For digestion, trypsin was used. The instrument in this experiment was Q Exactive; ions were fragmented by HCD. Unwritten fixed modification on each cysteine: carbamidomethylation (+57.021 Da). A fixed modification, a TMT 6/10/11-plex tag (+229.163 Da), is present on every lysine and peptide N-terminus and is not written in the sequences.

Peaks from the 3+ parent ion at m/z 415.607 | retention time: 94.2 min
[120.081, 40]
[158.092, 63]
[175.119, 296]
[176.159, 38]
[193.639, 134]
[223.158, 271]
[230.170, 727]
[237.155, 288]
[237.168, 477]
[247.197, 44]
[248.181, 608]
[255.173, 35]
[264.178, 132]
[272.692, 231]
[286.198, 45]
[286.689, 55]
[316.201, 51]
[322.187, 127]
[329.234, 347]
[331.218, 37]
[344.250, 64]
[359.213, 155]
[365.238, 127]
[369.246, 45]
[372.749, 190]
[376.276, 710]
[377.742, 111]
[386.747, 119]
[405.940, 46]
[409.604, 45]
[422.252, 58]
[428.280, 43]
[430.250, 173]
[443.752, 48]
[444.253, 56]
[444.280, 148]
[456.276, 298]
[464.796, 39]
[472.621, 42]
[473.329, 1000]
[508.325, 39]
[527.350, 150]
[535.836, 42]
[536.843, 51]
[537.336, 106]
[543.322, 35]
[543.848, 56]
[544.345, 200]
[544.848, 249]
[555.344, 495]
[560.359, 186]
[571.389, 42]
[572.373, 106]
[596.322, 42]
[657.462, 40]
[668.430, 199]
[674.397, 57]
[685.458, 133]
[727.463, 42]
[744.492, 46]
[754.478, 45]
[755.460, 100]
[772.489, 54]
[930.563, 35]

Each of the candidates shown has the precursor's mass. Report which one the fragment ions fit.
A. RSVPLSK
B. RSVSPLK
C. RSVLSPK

C, that is, RSVLSPK.

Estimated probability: 99%
Annotated peaks: 193.639 is b1++, 230.170 is tag ion, 237.155 is b2++, 237.168 is y2++, 286.689 is b3++, 376.276 is y1, 377.742 is b5-H2O++, 386.747 is b5++, 409.604 is parent-H2O+++, 456.276 is b2-NH3, 473.329 is y2, 555.344 is b3-NH3, 560.359 is y3, 572.373 is b3, 657.462 is a4, 668.430 is b4-NH3, 685.458 is b4, 744.492 is a5, 754.478 is b5-H2O, 755.460 is b5-NH3, 772.489 is b5